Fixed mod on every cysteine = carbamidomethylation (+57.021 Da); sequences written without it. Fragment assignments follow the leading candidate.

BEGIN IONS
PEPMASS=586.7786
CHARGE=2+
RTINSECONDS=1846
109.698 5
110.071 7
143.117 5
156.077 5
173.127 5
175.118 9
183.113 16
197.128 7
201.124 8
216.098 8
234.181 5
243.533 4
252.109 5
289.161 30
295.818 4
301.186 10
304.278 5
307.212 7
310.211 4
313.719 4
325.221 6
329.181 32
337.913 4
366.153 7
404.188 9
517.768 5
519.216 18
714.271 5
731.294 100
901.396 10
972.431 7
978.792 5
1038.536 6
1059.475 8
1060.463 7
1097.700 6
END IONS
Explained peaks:
175.118  y1
289.161  y2
404.188  y3
519.216  y4
731.294  y6
366.153  y6(2+)
901.396  y8
972.431  y9
1059.475  y10
201.124  b2
329.181  b4
714.271  y6-NH3
183.113  b2-H2O
173.127  a2
301.186  a4
216.098  internal SAG
Interpretation: ISAGIPDDDNR, probability 99%
Mods: none
Calculated mass: 1171.5469 Da
Error: -3.6 ppm
Cleavages seen: 9 of 10
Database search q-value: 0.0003
Neutral mass: 1171.543 Da
Order not shown by the fragments: P6-D7

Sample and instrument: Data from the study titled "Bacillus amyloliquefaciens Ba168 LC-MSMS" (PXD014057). Sample organism: Bacillus amyloliquefaciens. Recorded for this sample: strain: Ba168 (CGMCC 6462); material: culture supernatant proteins; medium: inorganic nitrogen medium (glucose, ammonium sulfate); time: 72 h; extract: ammonium sulfate precipitate, tryptic digest. Proteins were proteolysed with trypsin. The peptides were measured on Q Exactive.